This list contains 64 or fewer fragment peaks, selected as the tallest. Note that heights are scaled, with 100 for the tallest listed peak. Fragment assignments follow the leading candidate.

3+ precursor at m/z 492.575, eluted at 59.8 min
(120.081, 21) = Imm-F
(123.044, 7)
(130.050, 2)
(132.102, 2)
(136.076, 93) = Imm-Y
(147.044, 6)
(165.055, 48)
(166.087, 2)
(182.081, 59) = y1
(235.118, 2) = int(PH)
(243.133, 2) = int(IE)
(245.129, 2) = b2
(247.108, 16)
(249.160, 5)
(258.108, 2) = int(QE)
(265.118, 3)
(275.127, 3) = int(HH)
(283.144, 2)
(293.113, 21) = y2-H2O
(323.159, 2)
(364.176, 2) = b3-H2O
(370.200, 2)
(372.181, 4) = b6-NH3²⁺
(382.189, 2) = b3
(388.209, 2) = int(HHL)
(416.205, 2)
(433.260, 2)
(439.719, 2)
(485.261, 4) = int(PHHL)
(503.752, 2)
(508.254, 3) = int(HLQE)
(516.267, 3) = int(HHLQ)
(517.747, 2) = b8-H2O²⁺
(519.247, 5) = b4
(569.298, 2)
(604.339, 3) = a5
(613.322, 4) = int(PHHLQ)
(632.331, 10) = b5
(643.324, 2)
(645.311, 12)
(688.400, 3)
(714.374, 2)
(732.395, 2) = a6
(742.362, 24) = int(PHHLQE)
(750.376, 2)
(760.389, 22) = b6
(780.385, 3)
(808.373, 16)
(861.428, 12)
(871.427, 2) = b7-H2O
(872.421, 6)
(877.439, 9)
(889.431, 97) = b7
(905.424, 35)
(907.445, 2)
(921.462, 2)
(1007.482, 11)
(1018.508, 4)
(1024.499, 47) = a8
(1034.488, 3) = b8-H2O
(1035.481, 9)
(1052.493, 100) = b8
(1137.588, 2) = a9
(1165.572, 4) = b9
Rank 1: FPHHLQEYIEY 99%
PTMs: none | Calculated mass: 1474.6881 Da | Share of listed intensity explained: 70% | Cleavages seen: 9 of 10 | Organism: Homo sapiens | Measured neutral mass: 1474.703 Da | Residues the ladder does not order: F1-P2

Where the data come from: Species of origin: Homo sapiens. Conditions of this sample: strain: C1R.B*35:01; material: B-lymphoblastoid cells; genotype: transfected with HLA-B*35:01; treatment: uninfected; extract: HLA class I peptides immunopurified with W6/32 antibody; fraction: pool 2. No enzymatic digestion preceded the measurement of these peptides. These spectra were measured on Q Exactive.